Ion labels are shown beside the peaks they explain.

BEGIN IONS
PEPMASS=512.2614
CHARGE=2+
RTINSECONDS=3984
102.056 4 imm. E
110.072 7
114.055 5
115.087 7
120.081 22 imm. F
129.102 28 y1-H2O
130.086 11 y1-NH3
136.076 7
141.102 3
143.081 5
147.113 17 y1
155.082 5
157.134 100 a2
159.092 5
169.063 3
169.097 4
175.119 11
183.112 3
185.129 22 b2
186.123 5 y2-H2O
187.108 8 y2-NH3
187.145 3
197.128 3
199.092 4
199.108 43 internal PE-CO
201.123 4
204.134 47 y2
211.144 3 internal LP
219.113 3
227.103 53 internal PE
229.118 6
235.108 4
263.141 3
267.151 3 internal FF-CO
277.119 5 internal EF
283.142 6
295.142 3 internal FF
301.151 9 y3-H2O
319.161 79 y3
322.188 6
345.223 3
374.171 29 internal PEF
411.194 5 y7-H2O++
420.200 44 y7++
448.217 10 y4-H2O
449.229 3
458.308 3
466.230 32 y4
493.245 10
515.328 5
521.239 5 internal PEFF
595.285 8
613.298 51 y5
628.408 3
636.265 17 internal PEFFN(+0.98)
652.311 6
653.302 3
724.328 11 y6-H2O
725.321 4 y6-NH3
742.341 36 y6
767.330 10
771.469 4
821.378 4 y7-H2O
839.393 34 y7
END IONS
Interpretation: ALPEFFN(+0.98)GK 99%
Precursor error: +0.9 ppm
Precursor neutral mass: 1022.508 Da
Residues the ladder does not order: A1-L2

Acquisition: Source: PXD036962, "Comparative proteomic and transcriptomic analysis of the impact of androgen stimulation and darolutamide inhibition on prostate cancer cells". The sample is from Homo sapiens. Conditions of this sample: strain: VCaP; material: prostate cancer cell line. Enzyme used for proteolysis: trypsin. Spectra from Q Exactive Plus, fragmentation method HCD.